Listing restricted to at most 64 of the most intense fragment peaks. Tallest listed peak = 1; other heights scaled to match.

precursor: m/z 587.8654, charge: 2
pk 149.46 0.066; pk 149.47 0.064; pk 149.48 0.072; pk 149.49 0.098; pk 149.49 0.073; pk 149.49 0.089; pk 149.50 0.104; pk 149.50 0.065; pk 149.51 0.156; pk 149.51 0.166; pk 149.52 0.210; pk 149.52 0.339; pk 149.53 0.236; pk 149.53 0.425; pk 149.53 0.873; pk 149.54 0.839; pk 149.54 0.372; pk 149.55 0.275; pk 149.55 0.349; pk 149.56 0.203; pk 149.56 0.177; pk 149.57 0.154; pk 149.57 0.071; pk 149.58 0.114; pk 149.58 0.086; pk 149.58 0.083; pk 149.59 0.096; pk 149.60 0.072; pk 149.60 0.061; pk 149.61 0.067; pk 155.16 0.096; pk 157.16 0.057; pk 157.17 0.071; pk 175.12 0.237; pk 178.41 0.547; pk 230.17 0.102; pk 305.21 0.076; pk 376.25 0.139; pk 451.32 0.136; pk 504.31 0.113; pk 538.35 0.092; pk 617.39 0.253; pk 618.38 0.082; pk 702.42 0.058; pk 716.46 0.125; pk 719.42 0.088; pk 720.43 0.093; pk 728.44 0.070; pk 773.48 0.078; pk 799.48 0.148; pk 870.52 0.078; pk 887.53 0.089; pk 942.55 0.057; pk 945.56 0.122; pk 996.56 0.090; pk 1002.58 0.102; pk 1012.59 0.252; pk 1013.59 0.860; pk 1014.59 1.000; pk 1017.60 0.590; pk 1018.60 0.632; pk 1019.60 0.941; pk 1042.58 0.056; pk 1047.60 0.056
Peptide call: [+304.2071]-AAGIVGNLR
Probability: 90%
PTMs: a TMTpro tag on the N-terminus
Monoisotopic mass: 1173.7154 Da
Mass error: +0.7 ppm
Explained intensity: 10%
Bond coverage: 8 of 8
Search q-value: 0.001
Protein: Trifunctional purine biosynthetic protein adenosine-3 (GART, P22102)
Order taken from the database: none
Annotation:
pk 149.46 0.066 (unassigned); pk 149.47 0.064 (unassigned); pk 149.48 0.072 (unassigned); pk 149.49 0.098 (unassigned); pk 149.49 0.073 (unassigned); pk 149.49 0.089 (unassigned); pk 149.50 0.104 (unassigned); pk 149.50 0.065 (unassigned); pk 149.51 0.156 (unassigned); pk 149.51 0.166 (unassigned); pk 149.52 0.210 (unassigned); pk 149.52 0.339 (unassigned); pk 149.53 0.236 (unassigned); pk 149.53 0.425 (unassigned); pk 149.53 0.873 (unassigned); pk 149.54 0.839 (unassigned); pk 149.54 0.372 (unassigned); pk 149.55 0.275 (unassigned); pk 149.55 0.349 (unassigned); pk 149.56 0.203 (unassigned); pk 149.56 0.177 (unassigned); pk 149.57 0.154 (unassigned); pk 149.57 0.071 (unassigned); pk 149.58 0.114 (unassigned); pk 149.58 0.086 (unassigned); pk 149.58 0.083 (unassigned); pk 149.59 0.096 (unassigned); pk 149.60 0.072 (unassigned); pk 149.60 0.061 (unassigned); pk 149.61 0.067 (unassigned); pk 155.16 0.096 (unassigned); pk 157.16 0.057 (unassigned); pk 157.17 0.071 (unassigned); pk 175.12 0.237 (y1); pk 178.41 0.547 (unassigned); pk 230.17 0.102 (unassigned); pk 305.21 0.076 (whole tag); pk 376.25 0.139 (b1); pk 451.32 0.136 (unassigned); pk 504.31 0.113 (b3); pk 538.35 0.092 (unassigned); pk 617.39 0.253 (b4); pk 618.38 0.082 (unassigned); pk 702.42 0.058 (unassigned); pk 716.46 0.125 (b5); pk 719.42 0.088 (unassigned); pk 720.43 0.093 (unassigned); pk 728.44 0.070 (y7); pk 773.48 0.078 (b6); pk 799.48 0.148 (y8); pk 870.52 0.078 (unassigned); pk 887.53 0.089 (b7); pk 942.55 0.057 (unassigned); pk 945.56 0.122 (unassigned); pk 996.56 0.090 (unassigned); pk 1002.58 0.102 (unassigned); pk 1012.59 0.252 (unassigned); pk 1013.59 0.860 (unassigned); pk 1014.59 1.000 (unassigned); pk 1017.60 0.590 (unassigned); pk 1018.60 0.632 (unassigned); pk 1019.60 0.941 (unassigned); pk 1042.58 0.056 (unassigned); pk 1047.60 0.056 (unassigned)

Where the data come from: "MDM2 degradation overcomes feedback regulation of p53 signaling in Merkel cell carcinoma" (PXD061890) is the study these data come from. This one is from Homo sapiens. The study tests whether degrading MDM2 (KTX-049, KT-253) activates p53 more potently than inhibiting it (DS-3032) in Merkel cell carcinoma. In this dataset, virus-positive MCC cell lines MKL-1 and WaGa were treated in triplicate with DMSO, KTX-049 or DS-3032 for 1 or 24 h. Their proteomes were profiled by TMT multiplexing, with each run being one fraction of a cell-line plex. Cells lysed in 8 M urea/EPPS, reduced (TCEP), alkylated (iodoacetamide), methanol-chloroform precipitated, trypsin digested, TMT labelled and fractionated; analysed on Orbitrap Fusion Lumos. enzyme=trypsin. Acquired on Orbitrap Fusion Lumos with HCD.